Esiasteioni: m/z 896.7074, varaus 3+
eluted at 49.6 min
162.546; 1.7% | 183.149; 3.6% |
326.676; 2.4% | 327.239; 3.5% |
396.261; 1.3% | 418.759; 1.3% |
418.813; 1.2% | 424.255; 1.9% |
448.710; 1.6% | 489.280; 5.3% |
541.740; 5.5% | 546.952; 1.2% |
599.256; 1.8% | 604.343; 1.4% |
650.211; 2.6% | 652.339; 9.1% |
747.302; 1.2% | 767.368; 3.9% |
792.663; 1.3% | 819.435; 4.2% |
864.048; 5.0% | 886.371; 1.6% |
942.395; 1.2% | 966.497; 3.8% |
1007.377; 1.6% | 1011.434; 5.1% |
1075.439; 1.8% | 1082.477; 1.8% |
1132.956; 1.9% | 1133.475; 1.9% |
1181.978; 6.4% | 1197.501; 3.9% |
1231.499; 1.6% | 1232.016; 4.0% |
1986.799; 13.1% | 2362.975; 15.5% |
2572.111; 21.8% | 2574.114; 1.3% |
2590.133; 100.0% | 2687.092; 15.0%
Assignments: 489.280 y4, 652.339 y5 +Y, 326.676 y5++, 767.368 y6 +D, 448.710 y7++ +E, 1011.434 y8 +D, 1082.477 y9 +A, 541.740 y9++, 1197.501 y10 +D, 599.256 y10++, 327.239 b3 +KVV, 604.343 b5 +NY, 819.435 b7 +SQ, 966.497 b8 +F, 886.371 y15-H3PO4++, 1986.799 y17-H3PO4, 1075.439 y18-H3PO4++, 2362.975 y20-H3PO4, 1181.978 y20-H3PO4++, 1231.499 y21-H3PO4++, 424.255 b4-NH3, 864.048 parent-H3PO4+++
Interpretation: KVVNYSQFNES(+79.97)DDADEDYGREK
Certainty: 99%
Mods: phosphorylation on S11 | Precursor error: -0.8 ppm | Explained intensity: 38% | Bond coverage: 11 of 21 | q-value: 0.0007

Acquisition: Material from Carassius carassius was analysed. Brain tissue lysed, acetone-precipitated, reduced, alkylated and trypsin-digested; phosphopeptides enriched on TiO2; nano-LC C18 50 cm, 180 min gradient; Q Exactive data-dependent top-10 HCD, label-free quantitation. Conditions of this sample: material: brain; extract: phosphopeptides (TiO2 enrichment). Digestion: trypsin. The instrument was Q Exactive.